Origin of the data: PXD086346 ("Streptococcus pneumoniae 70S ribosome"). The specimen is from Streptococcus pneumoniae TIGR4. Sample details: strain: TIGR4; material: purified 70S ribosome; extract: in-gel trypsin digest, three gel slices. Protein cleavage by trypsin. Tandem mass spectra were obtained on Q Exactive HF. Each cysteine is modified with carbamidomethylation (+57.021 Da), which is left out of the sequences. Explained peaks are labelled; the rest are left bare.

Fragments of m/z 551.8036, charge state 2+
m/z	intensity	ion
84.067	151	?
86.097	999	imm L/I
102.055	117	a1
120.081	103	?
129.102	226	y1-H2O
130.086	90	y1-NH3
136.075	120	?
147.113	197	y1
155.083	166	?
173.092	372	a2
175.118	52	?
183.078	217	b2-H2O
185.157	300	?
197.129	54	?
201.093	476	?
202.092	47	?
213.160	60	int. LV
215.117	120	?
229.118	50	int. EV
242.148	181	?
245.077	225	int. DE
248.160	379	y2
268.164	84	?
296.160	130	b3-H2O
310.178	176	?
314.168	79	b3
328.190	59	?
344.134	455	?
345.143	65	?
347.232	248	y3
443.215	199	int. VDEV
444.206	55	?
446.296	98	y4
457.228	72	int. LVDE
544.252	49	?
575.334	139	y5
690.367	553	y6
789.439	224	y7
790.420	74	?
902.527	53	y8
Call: EALVDEVVTK
Est. probability: 0.99
Chemical formula: C48H83N11O18 | Theoretical neutral mass: 1101.5918 Da | Precursor error: +0.8 ppm | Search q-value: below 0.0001 | From protein: GTP diphosphokinase (relA, A0A0H2UR16) | Position in protein: 215-224